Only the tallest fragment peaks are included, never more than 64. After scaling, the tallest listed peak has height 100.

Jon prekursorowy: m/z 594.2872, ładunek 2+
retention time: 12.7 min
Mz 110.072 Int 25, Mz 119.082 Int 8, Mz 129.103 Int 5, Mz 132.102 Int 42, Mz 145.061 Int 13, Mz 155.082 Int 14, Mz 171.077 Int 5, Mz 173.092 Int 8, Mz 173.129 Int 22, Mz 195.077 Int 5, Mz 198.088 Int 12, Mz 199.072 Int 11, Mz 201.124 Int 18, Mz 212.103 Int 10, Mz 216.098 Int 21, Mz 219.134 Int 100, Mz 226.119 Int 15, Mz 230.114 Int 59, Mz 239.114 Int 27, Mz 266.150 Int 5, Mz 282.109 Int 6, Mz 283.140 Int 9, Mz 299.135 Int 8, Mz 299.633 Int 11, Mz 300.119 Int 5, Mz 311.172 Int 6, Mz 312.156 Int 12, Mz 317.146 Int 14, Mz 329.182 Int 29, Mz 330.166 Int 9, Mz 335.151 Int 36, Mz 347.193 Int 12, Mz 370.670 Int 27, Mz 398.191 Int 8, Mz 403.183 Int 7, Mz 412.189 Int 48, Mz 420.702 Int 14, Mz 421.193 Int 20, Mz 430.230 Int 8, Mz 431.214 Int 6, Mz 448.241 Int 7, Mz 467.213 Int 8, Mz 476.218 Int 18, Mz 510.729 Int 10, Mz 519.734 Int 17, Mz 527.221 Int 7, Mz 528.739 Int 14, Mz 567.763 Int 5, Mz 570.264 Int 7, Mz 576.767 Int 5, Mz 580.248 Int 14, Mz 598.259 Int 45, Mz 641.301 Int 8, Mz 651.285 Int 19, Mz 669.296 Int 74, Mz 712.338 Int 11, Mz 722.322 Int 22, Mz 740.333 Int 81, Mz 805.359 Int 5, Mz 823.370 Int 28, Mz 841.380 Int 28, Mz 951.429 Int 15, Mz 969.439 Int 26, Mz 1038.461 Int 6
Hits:
1. HTGSSGAAATQSL 99%
PTMs: none | Chemical formula: C47H78N16O20 | Monoisotopic mass: 1186.5578 Da | Precursor error: +1.7 ppm | Share of listed intensity explained: 85% | Bond coverage: 8 of 12 | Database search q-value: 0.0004 | Protein: Fructose-bisphosphate aldolase B (Aldob, Q91Y97) | Observed mass: 1186.560 Da | Order not shown by the fragments: H1-T2, G3-G6
What each peak is: immonium H at 110.07 | y1 at 132.10 | internal-GS at 145.06 | internal-AT-H2O at 155.08 | internal-AT at 173.09 | internal-QS-H2O at 198.09 | y2-H2O at 201.12 | internal-TQ-H2O at 212.10 | internal-QS at 216.10 | y2 at 219.13 | internal-TQ at 230.11 | b2 at 239.11 | internal-TQS-H2O at 299.14 | b7²⁺ at 299.63 | internal-TQS at 317.15 | y3-H2O at 329.18 | y3-NH3 at 330.17 | b8²⁺ at 335.15 | y3 at 347.19 | b9²⁺ at 370.67 | b10-H2O²⁺ at 412.19 | b10²⁺ at 421.19 | y4-H2O at 430.23 | y4-NH3 at 431.21 | y4 at 448.24 | b11-H2O²⁺ at 476.22 | b12-H2O²⁺ at 519.73 | b6 at 527.22 | b12²⁺ at 528.74 | a7 at 570.26 | b7-H2O at 580.25 | b7 at 598.26 | a8 at 641.30 | b8-H2O at 651.29 | b8 at 669.30 | a9 at 712.34 | b9-H2O at 722.32 | b9 at 740.33 | b10-H2O at 823.37 | b10 at 841.38 | b11-H2O at 951.43 | b11 at 969.44 | b12-H2O at 1038.46

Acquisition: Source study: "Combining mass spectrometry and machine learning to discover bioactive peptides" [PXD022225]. Taxonomy: Mus musculus. The peptides under study were measured in the absence of a protease digestion step. Ion dissociation was performed by HCD.